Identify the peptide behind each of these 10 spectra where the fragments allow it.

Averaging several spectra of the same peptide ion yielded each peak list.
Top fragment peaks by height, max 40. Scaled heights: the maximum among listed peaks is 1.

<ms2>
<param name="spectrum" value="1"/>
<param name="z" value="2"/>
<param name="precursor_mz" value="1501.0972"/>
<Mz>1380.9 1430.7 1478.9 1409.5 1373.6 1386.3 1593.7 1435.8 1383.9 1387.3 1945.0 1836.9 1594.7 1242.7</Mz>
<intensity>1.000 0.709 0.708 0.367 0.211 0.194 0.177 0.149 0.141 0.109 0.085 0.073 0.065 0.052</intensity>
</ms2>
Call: (me2)-NNVEEPEVEIES(ph)DS(ph)ETDVEGHQGDK(me2) - very low; or (me2)-NNVEEPEVEIES(ph)DSET(ph)DVEGHQGDK(me2) - very low; or (me2)-NNVEEPEVEIESDS(ph)ET(ph)DVEGHQGDK(me2) - very low
The fragments leave the site open.
Ion assignments for the leading candidate: y24-H3PO4++ (1380.9), y12+ (1409.5), y14-H3PO4+ (1593.7), y14-H3PO4+ 13C (1594.7), y11+ (1242.7)

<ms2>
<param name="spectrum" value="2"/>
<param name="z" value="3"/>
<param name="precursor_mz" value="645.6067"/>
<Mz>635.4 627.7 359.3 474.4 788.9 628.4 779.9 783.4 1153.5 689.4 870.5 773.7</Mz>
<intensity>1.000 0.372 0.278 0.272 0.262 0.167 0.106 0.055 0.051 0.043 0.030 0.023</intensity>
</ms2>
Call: (me2)-SEHADSDS(ph)DTFYIPSK(me2) - very low; or (me2)-SEHADS(ph)DSDTFYIPSK(me2) - very low; or (me2)-S(ph)EHADSDSDTFYIPSK(me2) - very low; or (me2)-SEHADSDSDT(ph)FYIPSK(me2) - very low
The fragments leave the site open.
Ion assignments for the leading candidate: y5+ (635.4), y3+ (359.3), b13-H2O++ (779.9), b10+ (1153.5)

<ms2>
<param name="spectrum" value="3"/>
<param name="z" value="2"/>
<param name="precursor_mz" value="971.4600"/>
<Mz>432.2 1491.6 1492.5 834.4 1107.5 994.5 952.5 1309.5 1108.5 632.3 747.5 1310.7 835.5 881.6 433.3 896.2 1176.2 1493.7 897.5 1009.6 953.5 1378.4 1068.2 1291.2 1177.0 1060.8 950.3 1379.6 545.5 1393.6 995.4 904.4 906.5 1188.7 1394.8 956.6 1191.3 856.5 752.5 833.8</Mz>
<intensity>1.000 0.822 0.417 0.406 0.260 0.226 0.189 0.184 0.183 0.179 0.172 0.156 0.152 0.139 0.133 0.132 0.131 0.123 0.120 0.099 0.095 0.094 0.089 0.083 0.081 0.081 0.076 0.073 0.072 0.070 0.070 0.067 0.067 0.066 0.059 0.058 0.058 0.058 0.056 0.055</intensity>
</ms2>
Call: (me2)-SLS(ph)DIEQ(deam)LLSDSIPC(cam)K(me2) - low; or (me2)-S(ph)LSDIEQ(deam)LLSDSIPC(cam)K(me2) - very low
The fragments leave the site open.
Ion assignments for the leading candidate: y3+ (432.2), y7+ (834.4), y5+ (632.3), y6+ (747.5), y7+ 13C (835.5), y3+ 13C (433.3), b8-H3PO4+ (897.5), y9+ (1060.8), y4+ (545.5)

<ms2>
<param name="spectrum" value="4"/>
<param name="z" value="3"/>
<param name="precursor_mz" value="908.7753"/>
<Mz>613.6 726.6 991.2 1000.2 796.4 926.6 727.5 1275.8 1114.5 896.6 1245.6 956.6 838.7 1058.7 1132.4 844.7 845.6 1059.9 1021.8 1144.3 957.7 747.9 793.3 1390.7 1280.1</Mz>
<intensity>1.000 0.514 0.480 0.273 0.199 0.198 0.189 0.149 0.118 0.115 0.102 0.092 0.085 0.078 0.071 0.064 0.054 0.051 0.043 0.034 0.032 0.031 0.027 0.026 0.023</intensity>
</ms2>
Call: (me2)-ATT(ph)EVGEAPATTTEAETTELPEIVK(me2) - very low; or (me2)-AT(ph)TEVGEAPATTTEAETTELPEIVK(me2) - very low
The fragments leave the site open.
Ion assignments for the leading candidate: y5+ (613.6), y6+ (726.6), b19-H2O++ (991.2), b19++ (1000.2), b7+ (796.4), b18-H2O++ (926.6), y6+ 13C (727.5), b24++ (1275.8), y8+ (956.6), y7-NH3+ (838.7), y8+ 13C (957.7)

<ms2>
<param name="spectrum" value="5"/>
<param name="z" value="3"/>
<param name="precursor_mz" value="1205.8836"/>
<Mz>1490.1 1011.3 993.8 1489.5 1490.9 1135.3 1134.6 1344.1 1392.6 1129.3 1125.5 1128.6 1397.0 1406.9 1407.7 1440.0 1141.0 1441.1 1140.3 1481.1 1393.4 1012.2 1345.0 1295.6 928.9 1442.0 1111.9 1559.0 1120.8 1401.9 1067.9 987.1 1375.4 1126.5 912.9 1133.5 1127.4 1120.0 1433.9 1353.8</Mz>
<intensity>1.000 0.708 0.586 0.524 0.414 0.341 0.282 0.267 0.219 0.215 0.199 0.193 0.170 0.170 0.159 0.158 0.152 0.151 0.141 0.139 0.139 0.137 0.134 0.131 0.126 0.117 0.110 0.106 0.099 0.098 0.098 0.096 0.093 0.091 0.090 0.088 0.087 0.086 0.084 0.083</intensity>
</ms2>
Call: (me2)-STS(ph)SS(ph)PPPPPPSSSLPQQEQ(deam)EQDQQQLPLRR - very low; or (me2)-STS(ph)SS(ph)PPPPPPSSSLPQQEQEQDQ(deam)QQLPLRR - very low; or (me2)-STS(ph)SS(ph)PPPPPPSSSLPQQ(deam)EQEQDQQQLPLRR - very low; or (me2)-STS(ph)SS(ph)PPPPPPSSSLPQQEQEQ(deam)DQQQLPLRR - very low
The fragments leave the site open.
Ion assignments for the leading candidate: y26++ (1490.1), y16++ (1011.3), y26+++ (993.8), y23++ (1344.1), y22++ (1295.6), y18++ (1111.9), b24++ (1353.8)

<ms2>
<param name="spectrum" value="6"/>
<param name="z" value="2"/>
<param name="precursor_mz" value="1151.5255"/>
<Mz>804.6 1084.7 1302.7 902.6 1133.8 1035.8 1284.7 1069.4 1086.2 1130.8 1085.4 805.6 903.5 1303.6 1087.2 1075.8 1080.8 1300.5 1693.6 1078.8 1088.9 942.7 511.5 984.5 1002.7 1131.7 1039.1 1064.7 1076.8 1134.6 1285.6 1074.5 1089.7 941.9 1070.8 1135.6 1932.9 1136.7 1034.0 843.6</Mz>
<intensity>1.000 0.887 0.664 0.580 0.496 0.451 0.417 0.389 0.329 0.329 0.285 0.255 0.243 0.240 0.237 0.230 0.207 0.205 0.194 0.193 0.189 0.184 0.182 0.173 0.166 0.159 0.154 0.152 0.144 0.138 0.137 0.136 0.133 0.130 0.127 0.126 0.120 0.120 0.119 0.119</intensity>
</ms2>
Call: (me2)-LSSSPQC(cam)TLSGSS(ph)PPVGS(ph)LPK(me2) - low; or (me2)-LSSSPQC(cam)TLSGS(ph)SPPVGS(ph)LPK(me2) - very low; or (me2)-LSSS(ph)PQC(cam)TLSGSSPPVGS(ph)LPK(me2) - very low
The fragments leave the site open.
Ion assignments for the leading candidate: y8-H3PO4+ (804.6), b13-H3PO4+ (1302.7), y8+ (902.6), y9+ (1069.4), y8+ 13C (903.5), b13-H3PO4+ 13C (1303.6), y12+ (1300.5), b16+ (1693.6), y5-H3PO4+ (511.5), b9-H2O+ (984.5), b9+ (1002.7), b19-H3PO4+ (1932.9)

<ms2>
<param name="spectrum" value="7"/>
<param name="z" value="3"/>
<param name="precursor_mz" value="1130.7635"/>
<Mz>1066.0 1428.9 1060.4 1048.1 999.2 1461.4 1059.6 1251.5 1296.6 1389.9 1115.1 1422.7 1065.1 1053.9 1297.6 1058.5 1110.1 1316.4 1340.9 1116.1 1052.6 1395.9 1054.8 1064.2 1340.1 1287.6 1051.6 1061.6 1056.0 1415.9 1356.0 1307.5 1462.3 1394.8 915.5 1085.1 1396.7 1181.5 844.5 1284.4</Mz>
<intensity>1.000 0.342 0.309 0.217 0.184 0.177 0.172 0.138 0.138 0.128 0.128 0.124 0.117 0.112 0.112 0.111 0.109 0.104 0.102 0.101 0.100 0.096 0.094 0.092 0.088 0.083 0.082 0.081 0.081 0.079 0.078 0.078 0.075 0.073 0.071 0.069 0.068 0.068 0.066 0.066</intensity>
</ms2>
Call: (me2)-TFADLNRS(ph)PADGEGS(ph)DS(ph)DEANEYYTGGQK(me2) - low; or (me2)-T(ph)FADLNRS(ph)PADGEGSDS(ph)DEANEYYTGGQK(me2) - very low; or (me2)-T(ph)FADLNRS(ph)PADGEGS(ph)DSDEANEYYTGGQK(me2) - very low; or (me2)-T(ph)FADLNRSPADGEGS(ph)DS(ph)DEANEYYTGGQK(me2) - very low
The fragments leave the site open.
Ion assignments for the leading candidate: y18++ (1048.1), b11+ (1296.6), b11+ 13C (1297.6), b18++ (1052.6), y11+ (1287.6), y25-H3PO4++ (1415.9), b8-H3PO4+ (915.5), b10+ (1181.5), y7+ (844.5)

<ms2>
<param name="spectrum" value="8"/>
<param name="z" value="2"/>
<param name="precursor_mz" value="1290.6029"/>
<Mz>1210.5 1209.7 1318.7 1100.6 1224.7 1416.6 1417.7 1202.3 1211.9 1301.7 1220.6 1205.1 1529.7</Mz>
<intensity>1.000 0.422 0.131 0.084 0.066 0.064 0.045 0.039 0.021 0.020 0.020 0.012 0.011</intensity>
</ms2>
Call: (ac)-MIS(ph)RSYTNLLDLASGNFPVM(ox)GR - very low; or (ac)-MISRS(ph)YTNLLDLASGNFPVM(ox)GR - very low; or (ac)-MISRSYT(ph)NLLDLASGNFPVM(ox)GR - very low
The fragments leave the site open.
Ion assignments for the leading candidate: b11-H3PO4+ (1318.7), b11+ (1416.6), b11+ 13C (1417.7), b10+ (1301.7), b12+ (1529.7)

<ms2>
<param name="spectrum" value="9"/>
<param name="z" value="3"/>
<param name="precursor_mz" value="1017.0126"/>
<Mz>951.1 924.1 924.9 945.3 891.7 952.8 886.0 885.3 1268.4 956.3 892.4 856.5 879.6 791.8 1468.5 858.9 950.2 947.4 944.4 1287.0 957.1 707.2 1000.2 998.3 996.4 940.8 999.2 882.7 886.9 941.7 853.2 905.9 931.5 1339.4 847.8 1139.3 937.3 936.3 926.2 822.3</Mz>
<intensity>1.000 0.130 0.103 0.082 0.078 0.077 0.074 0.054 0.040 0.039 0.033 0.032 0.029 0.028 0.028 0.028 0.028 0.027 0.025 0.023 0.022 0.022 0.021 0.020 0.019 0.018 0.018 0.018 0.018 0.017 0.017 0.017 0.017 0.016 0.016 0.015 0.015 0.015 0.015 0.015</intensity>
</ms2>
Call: (ac)-DAPAES(ph)DAEEEAEDDDN(deam)EGDDSDNESK(me2) - high
Ion assignments: y16++ (892.4), y13+ (1468.5), y6+ (707.2)

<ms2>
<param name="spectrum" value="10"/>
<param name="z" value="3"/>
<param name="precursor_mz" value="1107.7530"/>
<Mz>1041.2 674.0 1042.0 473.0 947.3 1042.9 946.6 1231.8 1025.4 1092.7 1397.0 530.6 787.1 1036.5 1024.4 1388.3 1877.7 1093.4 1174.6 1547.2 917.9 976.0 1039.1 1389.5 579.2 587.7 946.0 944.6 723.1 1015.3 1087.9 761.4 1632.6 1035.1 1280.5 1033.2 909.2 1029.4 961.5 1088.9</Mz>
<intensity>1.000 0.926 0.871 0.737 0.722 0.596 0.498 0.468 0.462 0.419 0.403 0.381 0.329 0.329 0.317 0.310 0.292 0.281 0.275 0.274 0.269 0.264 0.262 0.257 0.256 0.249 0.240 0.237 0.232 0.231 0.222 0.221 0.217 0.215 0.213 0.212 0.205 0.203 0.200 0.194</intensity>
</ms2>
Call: (me2)-TGEDTNDAEN(deam)VVDEDEDGDDDGS(ph)DEENK(me2)K(me2) - moderate; or (me2)-TGEDTNDAENVVDEDEDGDDDGS(ph)DEEN(deam)K(me2)K(me2) - very low; or (me2)-TGEDTN(deam)DAENVVDEDEDGDDDGS(ph)DEENK(me2)K(me2) - very low
The fragments leave the site open.
Ion assignments for the leading candidate: y12-H3PO4++ (674.0), y8-H3PO4++ (473.0), y22-H3PO4++ (1231.8), b19++ (1025.4), y25-H3PO4++ (1397.0), y17++ (1024.4), b17+ (1877.7), y10-H3PO4+ (1174.6), y16-H3PO4++ (917.9), y9++ (579.2), y10-H3PO4++ (587.7), y8-H3PO4+ (944.6), y12++ (723.1), y17-H2O++ (1015.3), b7+ (761.4), b9+ (961.5)

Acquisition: Source species: Arabidopsis thaliana. Fragmentation method: CID. Fragments were measured at unit resolution, so match them within 0.5 m/z.